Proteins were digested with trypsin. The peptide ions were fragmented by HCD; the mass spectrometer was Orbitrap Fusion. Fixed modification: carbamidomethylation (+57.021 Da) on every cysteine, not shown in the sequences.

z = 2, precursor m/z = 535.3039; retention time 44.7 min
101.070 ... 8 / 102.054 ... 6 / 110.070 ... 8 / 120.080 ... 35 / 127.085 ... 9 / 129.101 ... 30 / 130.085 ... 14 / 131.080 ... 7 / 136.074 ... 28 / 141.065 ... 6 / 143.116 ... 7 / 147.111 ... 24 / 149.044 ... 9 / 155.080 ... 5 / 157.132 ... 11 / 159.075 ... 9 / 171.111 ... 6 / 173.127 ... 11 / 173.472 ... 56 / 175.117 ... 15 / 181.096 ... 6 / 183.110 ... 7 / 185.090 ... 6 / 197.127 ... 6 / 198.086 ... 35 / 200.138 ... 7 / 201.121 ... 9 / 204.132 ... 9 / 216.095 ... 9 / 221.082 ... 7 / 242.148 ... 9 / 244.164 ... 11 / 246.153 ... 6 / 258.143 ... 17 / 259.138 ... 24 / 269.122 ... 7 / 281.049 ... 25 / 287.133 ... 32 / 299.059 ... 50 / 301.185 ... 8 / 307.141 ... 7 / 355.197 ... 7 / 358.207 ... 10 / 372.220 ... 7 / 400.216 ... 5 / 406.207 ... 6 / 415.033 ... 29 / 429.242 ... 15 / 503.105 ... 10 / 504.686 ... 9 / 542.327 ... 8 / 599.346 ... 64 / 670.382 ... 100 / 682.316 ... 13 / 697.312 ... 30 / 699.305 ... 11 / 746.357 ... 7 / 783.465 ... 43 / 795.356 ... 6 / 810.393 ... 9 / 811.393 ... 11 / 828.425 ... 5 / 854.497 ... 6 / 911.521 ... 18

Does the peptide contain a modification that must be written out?
None to report.

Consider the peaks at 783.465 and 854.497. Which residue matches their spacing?
Gap 71.032: alanine (A), residue mass 71.037.

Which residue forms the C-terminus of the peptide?
Lysine, symbol K.

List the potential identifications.
GTGAIAGLAGGPK (confidence 99%)

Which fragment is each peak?
670.382: y8, 599.346: y7, 783.465: y9, 198.086: b3-H2O, 287.133: b4, 129.101: y1-H2O, 259.138: a4, 147.111: y1, 911.521: y11, 429.242: y5, 130.085: y1-NH3, 244.164: y2, 358.207: y4, 127.085: int. GP-CO, 216.095: b3, 242.148: int. GAI, 159.075: b2, 301.185: y3, 542.327: y6, 372.220: a5, 143.116: int. GL-CO, 269.122: b4-H2O, 131.080: a2, 854.497: y10, 171.111: int. GL, 141.065: b2-H2O, 155.080: int. GP, 400.216: b5